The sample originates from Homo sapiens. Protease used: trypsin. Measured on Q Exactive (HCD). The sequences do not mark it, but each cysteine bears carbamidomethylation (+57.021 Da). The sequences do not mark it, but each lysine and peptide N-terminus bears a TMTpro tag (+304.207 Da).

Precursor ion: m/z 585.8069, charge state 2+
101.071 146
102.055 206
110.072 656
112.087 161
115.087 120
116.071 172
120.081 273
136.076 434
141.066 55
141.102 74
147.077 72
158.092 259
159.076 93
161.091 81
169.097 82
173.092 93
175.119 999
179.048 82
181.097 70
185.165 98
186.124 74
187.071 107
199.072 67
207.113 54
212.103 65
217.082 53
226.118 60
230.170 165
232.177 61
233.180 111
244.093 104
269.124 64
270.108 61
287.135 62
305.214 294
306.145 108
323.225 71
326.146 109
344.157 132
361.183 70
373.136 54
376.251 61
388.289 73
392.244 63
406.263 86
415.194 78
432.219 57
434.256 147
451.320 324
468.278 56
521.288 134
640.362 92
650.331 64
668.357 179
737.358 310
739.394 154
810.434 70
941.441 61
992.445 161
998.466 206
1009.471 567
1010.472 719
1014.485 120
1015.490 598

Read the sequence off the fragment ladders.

The precursor ion at m/z 585.8069 carries charge 2+, so its neutral mass is 1169.599 Da.

y ions in order from the C-terminus, measured from water plus a proton (19.018):
y1 175.119: +156.101 = R
y? 361.183: +186.064 = a gap consistent with W, or A + D, or E + G
y? 432.219: +71.036 = A
y? 650.331: +218.112 = a gap consistent with A + F
y? 737.358: +87.027 = S
Final y -> MH+: 433.25 = E with the terminal +304.21

b series (read from the N-terminus; start 1.007, a proton):
b1 434.256: +433.249 = E with the terminal +304.21
b2 521.288: +87.032 = S
b3 668.357: +147.069 = F
b4 739.394: +71.037 = A
b5 810.434: +71.040 = A
Delta (MH+ - H2O - last b): 342.16 = a gap consistent with R + W

What the steps support is ESFAA<186.064>R; they leave the rest open.

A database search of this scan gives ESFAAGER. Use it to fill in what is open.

Gap 186.064 -> GE (186.064)
Total: 1169.600 Da calculated, 1169.599 Da from the precursor.

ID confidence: 98%
Matched peaks: 102.055 (imm E); 112.087 (imm R-17); 120.081 (imm F); 158.092 (y1-17); 175.119 (y1); 287.135 (y2-17); 305.214 (cleaved tag); 306.145 (int. SFA); 344.157 (y3-17); 361.183 (y3); 406.263 (a1); 415.194 (y4-17); 432.219 (y4); 434.256 (b1); 521.288 (b2); 640.362 (a3); 650.331 (y6); 668.357 (b3); 737.358 (y7); 739.394 (b4); 810.434 (b5)